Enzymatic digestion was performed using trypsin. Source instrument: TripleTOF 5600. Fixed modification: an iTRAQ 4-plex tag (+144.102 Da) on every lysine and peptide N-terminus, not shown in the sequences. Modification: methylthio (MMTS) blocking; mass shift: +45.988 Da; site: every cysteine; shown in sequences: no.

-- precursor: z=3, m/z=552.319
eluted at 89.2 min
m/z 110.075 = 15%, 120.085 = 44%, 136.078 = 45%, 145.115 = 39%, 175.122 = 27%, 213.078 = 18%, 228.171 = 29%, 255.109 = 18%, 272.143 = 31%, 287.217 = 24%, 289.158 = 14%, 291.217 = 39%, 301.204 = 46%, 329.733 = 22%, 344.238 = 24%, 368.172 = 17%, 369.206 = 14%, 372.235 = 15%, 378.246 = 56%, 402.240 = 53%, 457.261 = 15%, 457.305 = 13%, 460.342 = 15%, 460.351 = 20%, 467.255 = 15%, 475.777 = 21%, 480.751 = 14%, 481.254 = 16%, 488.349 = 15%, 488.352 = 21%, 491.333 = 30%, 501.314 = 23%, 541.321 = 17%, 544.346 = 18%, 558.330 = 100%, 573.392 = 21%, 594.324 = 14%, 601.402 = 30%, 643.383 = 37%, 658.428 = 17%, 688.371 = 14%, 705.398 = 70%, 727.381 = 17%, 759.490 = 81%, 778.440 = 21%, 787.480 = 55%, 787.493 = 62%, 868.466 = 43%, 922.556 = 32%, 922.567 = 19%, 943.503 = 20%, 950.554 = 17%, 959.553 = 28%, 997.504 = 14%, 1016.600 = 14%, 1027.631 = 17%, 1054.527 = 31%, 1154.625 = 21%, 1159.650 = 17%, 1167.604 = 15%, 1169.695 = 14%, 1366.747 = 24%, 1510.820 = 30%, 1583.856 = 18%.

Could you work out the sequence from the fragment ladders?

For the precursor at m/z 552.319 in charge state 3+, the neutral mass is 1653.935 Da.

The y ladder begins at 19.018 (water plus a proton) and is read from the C-terminus:
y1 175.122: +156.104 = R
y2 289.158: +114.036 = N
y3 402.240: +113.082 = L/I
y4 501.314: +99.074 = V
y5 558.330: +57.016 = G
y6 705.398: +147.068 = F
y7 868.466: +163.068 = Y
y8 997.504: +129.038 = E
y9 1054.527: +57.023 = G
y10 1167.604: +113.077 = L/I
Whole peptide (MH+) minus the last y ion: 487.34 = a gap consistent with A + K(+144.10), after taking off the terminal +144.10

b series | from N-terminus | start H+ (1.007):
b2 488.349: +487.342 = a gap consistent with A + K(+144.10), after taking off the terminal +144.10
b? 787.493: +299.144 = a gap consistent with L/I + W
b? 950.554: +163.061 = Y
b? 1154.625: +204.071 = a gap consistent with F + G, or G + M(+15.99)

These steps get as far as (487.342 Da)LGEYFGVLNR, leaving the gaps open. L is written for L/I.

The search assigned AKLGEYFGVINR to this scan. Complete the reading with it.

- (itraq4)-AK(itraq4): calculated 487.336, observed 487.342
The peptide's calculated mass is 1653.945 Da.

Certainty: very high, 99%
Matched peaks: Y immonium = 136.078 | y1 = 175.122 | y2 = 289.158 | b4^2 = 329.733 | y3 = 402.240 | a2 = 460.351 | b6^2 = 475.777 | b2 = 488.349 | y4 = 501.314 | y5 = 558.330 | y6-NH3 = 688.371 | y6 = 705.398 | a5 = 759.490 | b5 = 787.493 | y7 = 868.466 | a6 = 922.556 | b6 = 950.554 | y8 = 997.504 | y9 = 1054.527 | b8 = 1154.625 | y10 = 1167.604